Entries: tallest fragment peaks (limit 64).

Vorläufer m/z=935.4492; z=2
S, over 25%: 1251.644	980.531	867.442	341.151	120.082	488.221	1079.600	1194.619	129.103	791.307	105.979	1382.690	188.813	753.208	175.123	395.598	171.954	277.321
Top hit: PENFMGDVISDFNTKR
Match probability: 90%
Chemical formula: C81H124N22O27S; Monoisotopic mass: 1868.8727 Da; Intensity explained: 72%; Cleavages seen: 8 of 15; From protein: Elongation factor G (SAMN02745219_00901, A0A1M6DGA6); Measured neutral mass: 1868.884 Da; Specificity: one end was not made by the enzyme
Fragment annotation:
  175.12 y1 +R
  867.44 y7
  980.53 y8 +I
  1079.60 y9 +V
  1194.62 y10 +D
  1251.64 y11 +G
  1382.69 y12 +M
  341.15 b3 +PEN
  488.22 b4 +F
  791.31 b7 +MGD
  120.08 F immonium

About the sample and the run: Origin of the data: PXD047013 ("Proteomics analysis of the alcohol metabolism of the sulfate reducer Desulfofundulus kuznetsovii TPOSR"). Organism(s): Desulfofundulus sp. TPOSR. Recorded for this sample: strain: TPOSR (DSM 110707); genome: GCF_011393055.1; material: cells; treatment: methanol (20 mM) as electron donor; time: mid-exponential phase. The enzyme used for digestion was trypsin. The mass spectrometer used was Orbitrap Exploris 480, with HCD as the fragmentation method.